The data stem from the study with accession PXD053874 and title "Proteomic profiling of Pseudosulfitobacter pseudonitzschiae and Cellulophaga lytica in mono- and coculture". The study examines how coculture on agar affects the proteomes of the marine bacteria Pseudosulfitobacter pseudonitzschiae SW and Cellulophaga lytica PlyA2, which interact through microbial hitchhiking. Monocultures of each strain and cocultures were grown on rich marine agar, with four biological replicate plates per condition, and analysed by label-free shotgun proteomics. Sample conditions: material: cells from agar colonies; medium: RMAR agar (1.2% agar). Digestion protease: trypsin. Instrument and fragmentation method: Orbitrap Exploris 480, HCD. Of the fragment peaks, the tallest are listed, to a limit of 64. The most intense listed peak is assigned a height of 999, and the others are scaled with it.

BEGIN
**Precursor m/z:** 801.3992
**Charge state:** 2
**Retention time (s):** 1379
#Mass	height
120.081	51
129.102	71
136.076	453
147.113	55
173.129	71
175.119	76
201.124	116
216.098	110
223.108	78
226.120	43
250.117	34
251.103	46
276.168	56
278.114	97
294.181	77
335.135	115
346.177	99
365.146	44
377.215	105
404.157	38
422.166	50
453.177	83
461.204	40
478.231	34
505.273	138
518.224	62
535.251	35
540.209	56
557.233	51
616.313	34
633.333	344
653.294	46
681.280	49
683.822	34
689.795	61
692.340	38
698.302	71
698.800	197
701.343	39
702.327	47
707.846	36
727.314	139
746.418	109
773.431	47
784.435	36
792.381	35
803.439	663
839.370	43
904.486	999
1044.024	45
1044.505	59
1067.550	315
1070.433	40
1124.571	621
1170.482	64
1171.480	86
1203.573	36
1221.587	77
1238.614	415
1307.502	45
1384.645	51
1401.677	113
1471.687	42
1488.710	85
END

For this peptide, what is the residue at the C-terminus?
Residue: arginine (R).

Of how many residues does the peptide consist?
Its length is 14 residues.

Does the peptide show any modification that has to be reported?
None.

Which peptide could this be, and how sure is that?
ISYNGYTGIQQTTR
Chance of being right: 99%

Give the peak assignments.
175.12 y1, 276.17 y2, 377.22 y3, 505.27 y4, 633.33 y5, 746.42 y6, 803.44 y7, 904.49 y8, 1067.55 y9, 1124.57 y10, 1238.61 y11, 1401.68 y12, 701.34 y12++, 1488.71 y13, 201.12 b2, 478.23 b4, 535.25 b5, 1221.59 y11-NH3, 1384.65 y12-NH3, 692.34 y12-H2O++, 1471.69 y13-NH3, 346.18 b3-H2O, 461.20 b4-NH3, 518.22 b5-NH3, 173.13 a2, 223.11 int. SY-CO, 250.12 int. YN-CO, 251.10 int. SY, 278.11 int. YN, 335.14 int. YNG, 365.15 int. SYN, 422.17 int. SYNG, 136.08 Imm-Y

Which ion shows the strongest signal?
m/z 904.486 is identified as y8, representing the last 8 residues (TGIQQTTR), charge 1+.

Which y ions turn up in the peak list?
y1, y2, y3, y4, y5, y6, y7, y8, y9, y10, y11, y12 and y13.

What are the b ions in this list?
b2, b4 and b5.